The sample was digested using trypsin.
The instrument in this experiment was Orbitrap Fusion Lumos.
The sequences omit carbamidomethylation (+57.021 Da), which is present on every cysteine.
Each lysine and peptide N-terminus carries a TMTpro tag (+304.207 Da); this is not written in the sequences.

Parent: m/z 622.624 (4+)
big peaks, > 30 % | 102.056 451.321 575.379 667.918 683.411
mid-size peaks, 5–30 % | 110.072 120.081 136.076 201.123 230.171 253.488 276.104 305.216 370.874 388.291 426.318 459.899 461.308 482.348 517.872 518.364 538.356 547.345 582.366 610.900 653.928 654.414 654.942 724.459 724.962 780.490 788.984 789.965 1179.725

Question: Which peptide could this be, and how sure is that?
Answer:
1) KLLADANLEEVTMK: 99%

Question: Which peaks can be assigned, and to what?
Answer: 451.321 is y1 | 582.366 is y2 | 683.411 is y3 | 482.348 is b3^2 | 517.872 is b4^2 | 575.379 is b5^2 | 610.900 is b6^2 | 667.918 is b7^2 | 724.459 is b8^2 | 788.984 is b9^2 | 201.123 is int(VT) | 102.056 is imm E | 305.216 is cleaved tag | 724.962 is b8^2 M+1

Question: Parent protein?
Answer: Protein DEK (Dek, Q7TNV0), residues 336 to 349.